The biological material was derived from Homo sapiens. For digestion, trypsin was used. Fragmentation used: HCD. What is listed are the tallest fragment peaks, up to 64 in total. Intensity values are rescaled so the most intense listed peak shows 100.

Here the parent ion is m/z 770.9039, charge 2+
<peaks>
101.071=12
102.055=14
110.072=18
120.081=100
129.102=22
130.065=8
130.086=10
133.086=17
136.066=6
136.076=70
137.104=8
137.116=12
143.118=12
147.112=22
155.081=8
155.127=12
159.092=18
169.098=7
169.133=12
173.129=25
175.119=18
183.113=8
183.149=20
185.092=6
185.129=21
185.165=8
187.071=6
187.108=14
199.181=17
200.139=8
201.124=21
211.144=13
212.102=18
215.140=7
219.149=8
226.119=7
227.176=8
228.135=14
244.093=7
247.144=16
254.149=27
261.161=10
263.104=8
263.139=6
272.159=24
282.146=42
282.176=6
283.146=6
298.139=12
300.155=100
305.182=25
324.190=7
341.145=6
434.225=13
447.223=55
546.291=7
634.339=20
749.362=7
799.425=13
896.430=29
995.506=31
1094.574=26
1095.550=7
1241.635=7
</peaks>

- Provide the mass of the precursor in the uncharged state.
  Taking the proton mass 1.00728 off the m/z and then multiplying by 2 gives 1539.793 Da.

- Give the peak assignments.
  y1 at 147.112 | y3 at 305.182 | y4 at 434.225 | y6 at 634.339 | y7 at 749.362 | y8 at 896.430 | y9 at 995.506 | y10 at 1094.574 | y11 at 1241.635 | b2 at 187.071 | b3 at 300.155 | b4 at 447.223 | b5 at 546.291 | y1-H2O at 129.102 | y1-NH3 at 130.086 | y2-H2O at 200.139 | y2-NH3 at 201.124 | b3-H2O at 282.146 | a3 at 272.159 | int FV-CO at 219.149 | int FV at 247.144 | int IF at 261.161 | int FD at 263.104 | imm(E) at 102.055 | imm(F) at 120.081

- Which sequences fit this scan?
  [Acetyl]-GSIFVVFDSIESAK [very strong, 99%]

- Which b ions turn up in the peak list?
  b2, b3, b4 and b5.

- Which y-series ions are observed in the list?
  y1, y3, y4, y6, y7, y8, y9, y10 and y11.

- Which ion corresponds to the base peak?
  For m/z 120.081, the assignment is imm(F): the immonium ion of phenylalanine.

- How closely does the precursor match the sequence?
  The expected m/z is 770.8983, making the error +7.2 ppm.